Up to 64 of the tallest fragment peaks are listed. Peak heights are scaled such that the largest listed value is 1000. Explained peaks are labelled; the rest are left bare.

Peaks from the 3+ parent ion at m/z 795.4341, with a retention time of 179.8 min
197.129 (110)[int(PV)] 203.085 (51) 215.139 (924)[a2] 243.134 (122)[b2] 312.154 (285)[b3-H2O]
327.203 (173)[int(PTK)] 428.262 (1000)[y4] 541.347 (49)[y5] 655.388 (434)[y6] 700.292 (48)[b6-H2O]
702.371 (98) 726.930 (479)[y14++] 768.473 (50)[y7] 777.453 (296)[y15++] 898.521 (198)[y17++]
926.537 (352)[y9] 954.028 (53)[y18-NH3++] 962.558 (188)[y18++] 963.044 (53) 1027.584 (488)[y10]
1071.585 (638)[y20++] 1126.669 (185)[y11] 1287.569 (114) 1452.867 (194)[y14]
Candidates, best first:
1. EISMQELTPTKVTGTLNIPVGR, 0.99
Modified residues: none
Chemical formula: C103H178N28O34S
Error: +1.0 ppm
Matched intensity: 95%
Protein match: Aspartate-semialdehyde dehydrogenase (asd, Q88LE4)
Protein positions: 311-332
Species: Pseudomonas putida
Observed mass: 2383.280 Da
Order not fixed by the main ion series: E1-I2, S3-M4, E6-L7, P9-K11, G14-T15, P19-R22

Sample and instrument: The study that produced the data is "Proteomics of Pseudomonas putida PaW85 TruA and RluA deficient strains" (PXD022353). The sample originates from Pseudomonas putida KT2440. Sample conditions: strain: PaW85 (KT2440 isogenic); material: whole cells; genotype: rluA deletion; medium: M9 glucose + casamino acids; time: mid-log phase. Digestion: trypsin. Source instrument: LTQ Orbitrap XL.